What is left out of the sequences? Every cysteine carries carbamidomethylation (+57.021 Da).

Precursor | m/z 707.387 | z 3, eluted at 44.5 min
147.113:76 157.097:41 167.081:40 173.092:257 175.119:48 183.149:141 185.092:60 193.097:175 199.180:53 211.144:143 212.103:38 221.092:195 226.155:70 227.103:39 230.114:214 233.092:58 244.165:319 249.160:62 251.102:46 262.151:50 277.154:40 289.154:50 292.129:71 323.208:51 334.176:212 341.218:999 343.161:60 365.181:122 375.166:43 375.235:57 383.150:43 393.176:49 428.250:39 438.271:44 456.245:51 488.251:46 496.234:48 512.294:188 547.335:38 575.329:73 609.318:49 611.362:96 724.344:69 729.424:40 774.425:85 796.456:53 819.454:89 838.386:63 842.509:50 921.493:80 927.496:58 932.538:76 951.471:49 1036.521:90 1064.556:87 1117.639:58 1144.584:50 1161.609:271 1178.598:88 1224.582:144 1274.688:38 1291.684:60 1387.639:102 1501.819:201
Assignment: TAGYLLPIINHMLINDPPK (0.99)
Mods: none; Elemental formula: C98H158N24O26S; Calculated mass: 2119.1500 Da; Share of listed intensity explained: 65%; Bonds covered: 13 of 18; Neutral mass: 2119.139 Da
Fragment matches: 147.113 [y1], 173.092 [b2], 183.149 [internal-LP-28], 193.097 [internal-GY-28], 211.144 [internal-LP], 212.103 [b3-18], 221.092 [internal-GY], 226.155 [y2-18], 230.114 [b3], 244.165 [y2], 249.160 [internal-YL-28], 277.154 [internal-YL], 292.129 [internal-AGY], 323.208 [y3-18], 334.176 [internal-GYL], 341.218 [y3], 343.161 [internal-IND], 365.181 [a4], 375.166 [b4-18], 383.150 [internal-NHM], 393.176 [b4], 438.271 [internal-PIIN], 456.245 [y4], 488.251 [b5-18], 496.234 [internal-INHM], 575.329 [internal-PIINH], 796.456 [y7], 927.496 [y8], 1064.556 [y9], 1178.598 [y10], 1291.684 [y11], 1501.819 [y13]
Probably co-isolated: YDPSTGIYGMDFYVHLSR, charge 3, m/z 707.66; its peaks: 175.119 [y1], 262.151 [y2], 375.235 [y3], 512.294 [y4], 611.362 [y5], 774.425 [y6], 921.493 [y7], 1036.521 [y8], 1224.582 [y10], 1387.639 [y11]

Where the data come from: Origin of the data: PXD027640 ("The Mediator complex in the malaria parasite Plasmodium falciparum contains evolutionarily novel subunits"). The origin of the sample is Plasmodium falciparum 3D7. Sample conditions: strain: 3D7; genotype: PfMed31 HA-tagged; treatment: bait: PfMed31-HA. For digestion, trypsin was used. MS/MS acquired on Q Exactive.